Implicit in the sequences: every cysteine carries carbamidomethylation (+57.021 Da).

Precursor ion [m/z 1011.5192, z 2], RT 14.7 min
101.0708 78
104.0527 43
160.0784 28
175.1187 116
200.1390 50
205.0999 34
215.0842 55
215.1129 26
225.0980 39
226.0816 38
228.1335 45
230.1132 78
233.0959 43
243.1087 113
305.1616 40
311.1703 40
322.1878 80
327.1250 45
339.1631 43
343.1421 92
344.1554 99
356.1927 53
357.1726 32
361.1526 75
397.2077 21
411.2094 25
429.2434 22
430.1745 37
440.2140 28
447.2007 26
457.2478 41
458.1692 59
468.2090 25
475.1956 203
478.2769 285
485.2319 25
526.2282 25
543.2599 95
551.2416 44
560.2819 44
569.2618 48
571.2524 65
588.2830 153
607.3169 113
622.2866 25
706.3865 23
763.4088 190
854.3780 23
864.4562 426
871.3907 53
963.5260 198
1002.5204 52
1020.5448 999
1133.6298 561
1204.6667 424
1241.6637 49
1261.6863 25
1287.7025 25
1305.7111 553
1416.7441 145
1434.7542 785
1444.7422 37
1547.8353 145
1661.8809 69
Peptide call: MTQNIETALGVTGVEGVFR
Estimated probability: 0.99
Matched intensity: 89%
Bonds covered: 16 of 18
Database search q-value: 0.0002
Precursor neutral mass: 2021.024 Da
Order taken from the database: M1-T2, G16-V17
Labelled peaks: 101.0708 (immonium Q) | 104.0527 (immonium M) | 175.1187 (y1) | 200.1390 (int(NI-28)) | 205.0999 (a2) | 215.0842 (b2-18) | 215.1129 (int(QN-28)) | 228.1335 (int(NI)) | 230.1132 (int(TQ)) | 233.0959 (b2) | 243.1087 (int(QN)) | 305.1616 (y2-17) | 322.1878 (y2) | 343.1421 (b3-18) | 344.1554 (int(TQN)) | 356.1927 (int(QNI)) | 361.1526 (b3) | 447.2007 (a4) | 458.1692 (b4-17) | 475.1956 (b4) | 478.2769 (y4) | 485.2319 (int(QNIE)) | 560.2819 (a5) | 571.2524 (b5-17) | 588.2830 (b5) | 607.3169 (y5) | 706.3865 (y6) | 763.4088 (y7) | 864.4562 (y8) | 871.3907 (b8-18) | 963.5260 (y9) | 1002.5204 (prec-18^2) | 1020.5448 (y10) | 1133.6298 (y11) | 1204.6667 (y12) | 1287.7025 (y13-18) | 1305.7111 (y13) | 1416.7441 (y14-18) | 1434.7542 (y14) | 1547.8353 (y15) | 1661.8809 (y16)

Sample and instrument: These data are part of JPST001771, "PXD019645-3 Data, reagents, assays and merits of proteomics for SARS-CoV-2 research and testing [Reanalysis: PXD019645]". Conditions of this sample: material: cells. The sample was digested using trypsin. MS used: Orbitrap Fusion Lumos.